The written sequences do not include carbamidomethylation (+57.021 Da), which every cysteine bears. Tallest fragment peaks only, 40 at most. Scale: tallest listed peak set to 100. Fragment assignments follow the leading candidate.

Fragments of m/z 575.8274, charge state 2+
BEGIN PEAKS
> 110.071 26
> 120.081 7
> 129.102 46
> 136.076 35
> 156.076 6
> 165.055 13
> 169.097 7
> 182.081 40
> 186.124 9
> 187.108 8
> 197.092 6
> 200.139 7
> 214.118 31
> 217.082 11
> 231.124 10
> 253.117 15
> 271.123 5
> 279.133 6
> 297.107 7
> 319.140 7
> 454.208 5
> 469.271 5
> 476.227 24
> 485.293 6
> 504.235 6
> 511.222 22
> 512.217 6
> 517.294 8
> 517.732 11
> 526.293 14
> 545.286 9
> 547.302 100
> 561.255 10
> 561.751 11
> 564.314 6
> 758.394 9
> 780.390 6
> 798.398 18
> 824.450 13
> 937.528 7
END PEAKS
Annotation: 136.076 immonium Y, 182.081 y1, 186.124 a2, 197.092 b2-NH3, 214.118 b2, 297.107 y2, 469.271 y8++, 485.293 b9++, 526.293 y9++, 824.450 y7, 937.528 y8
First choice: VNLGKKITDY
Confidence in the match: 99%
PTMs: none | Formula: C52H87N13O16 | Error: +0.8 ppm | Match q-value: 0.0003

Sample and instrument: Species: Homo sapiens. The sample: material: prefrontal cortex, sarkosyl-insoluble filament extract; clinical group: FTLD-TDP type C; extract: sarkosyl-insoluble, chymotrypsin digest; fraction: 3. Peptides were produced with chymotrypsin as the protease. Peptides were fragmented with HCD and the spectra were recorded on Q Exactive Plus.